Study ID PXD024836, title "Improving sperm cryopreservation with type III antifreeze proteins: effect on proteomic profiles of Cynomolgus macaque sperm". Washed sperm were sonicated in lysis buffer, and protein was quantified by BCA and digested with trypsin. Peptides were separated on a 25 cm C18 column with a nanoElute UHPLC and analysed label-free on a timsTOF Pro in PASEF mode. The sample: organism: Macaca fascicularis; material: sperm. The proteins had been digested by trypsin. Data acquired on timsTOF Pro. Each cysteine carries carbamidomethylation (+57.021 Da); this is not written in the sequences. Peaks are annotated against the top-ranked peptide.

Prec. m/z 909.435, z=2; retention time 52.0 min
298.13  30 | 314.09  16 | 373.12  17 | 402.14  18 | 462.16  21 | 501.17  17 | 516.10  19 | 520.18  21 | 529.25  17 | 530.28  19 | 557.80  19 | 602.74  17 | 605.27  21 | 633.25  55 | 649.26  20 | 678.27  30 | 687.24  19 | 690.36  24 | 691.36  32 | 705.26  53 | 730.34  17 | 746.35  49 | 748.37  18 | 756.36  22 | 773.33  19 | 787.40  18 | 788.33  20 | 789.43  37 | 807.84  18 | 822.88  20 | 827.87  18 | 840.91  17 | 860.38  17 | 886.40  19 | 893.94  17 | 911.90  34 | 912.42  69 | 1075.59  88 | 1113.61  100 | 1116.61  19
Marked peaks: 690.36 = y6, 789.43 = y7, 1113.61 = y10, 462.16 = b4, 705.26 = b6, 373.12 = b3-H2O, 501.17 = b5-H2O, 687.24 = b6-H2O
Ranked matches:
1. ENM[Oxidation]AGWPQVVSEDIVK, probable, 90%
PTMs: oxidation on M3
Molecular formula: C79H124N20O27S
Calculated mass: 1816.8666 Da
Matched intensity: 26%
Bonds covered: 4 of 15
Stretches of unproven order: E1-A4, G5-W6, P7-V9, S11-K16